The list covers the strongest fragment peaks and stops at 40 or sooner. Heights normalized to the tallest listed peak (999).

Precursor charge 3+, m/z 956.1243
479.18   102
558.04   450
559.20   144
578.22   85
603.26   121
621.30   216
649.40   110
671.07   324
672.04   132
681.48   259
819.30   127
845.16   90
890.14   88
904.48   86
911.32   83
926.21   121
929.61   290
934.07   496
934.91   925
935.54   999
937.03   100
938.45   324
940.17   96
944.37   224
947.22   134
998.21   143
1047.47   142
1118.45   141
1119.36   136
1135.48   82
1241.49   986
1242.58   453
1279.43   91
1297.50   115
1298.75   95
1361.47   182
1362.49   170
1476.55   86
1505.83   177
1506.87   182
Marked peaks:
479.18 y4
578.22 y5
998.21 y8
1135.48 y9
1361.47 y11
681.48 y11^2
603.26 b3
819.30 b5
1047.47 b7
1118.45 b8
1505.83 b11
934.91 b14^2
1362.49 y11+i
1506.87 b11+i
Peptide call: (tmt)-ILFTDDIAC(cam)INPEHC(cam)M(ox)LVC(cam)GSR
Certainty: 0.90
Alternatives: none
Formula: C118[13C]4H197N32[15N]O38S4
Mass error: +0.9 ppm
Bonds covered: 9 of 21
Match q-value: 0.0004
From protein: Sodium/myo-inositol cotransporter (SLC5A3, P53794)
Residues: 322-343
Residues whose order the peaks leave open: I1-F3, T4-D5, D6-I7, C9-N11, P12-E13, C15-L17, C19-R22

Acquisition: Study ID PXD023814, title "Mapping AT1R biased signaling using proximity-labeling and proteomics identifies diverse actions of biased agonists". Sample from Homo sapiens. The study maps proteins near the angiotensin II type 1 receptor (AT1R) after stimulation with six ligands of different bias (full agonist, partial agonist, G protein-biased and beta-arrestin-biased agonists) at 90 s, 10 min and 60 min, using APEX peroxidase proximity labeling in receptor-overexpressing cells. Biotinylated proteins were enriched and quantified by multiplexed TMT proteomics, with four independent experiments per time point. Sample conditions: material: cells (streptavidin-enriched proximity-labeled proteins); genotype: doxycycline-inducible AT1R-APEX overexpression; extract: biotin-streptavidin enrichment; method: TMT multiplexed labeling, Orbitrap. The digesting enzyme was trypsin. The fragmentation method was CID. Fragments were measured at unit resolution, so match them within 0.5 m/z.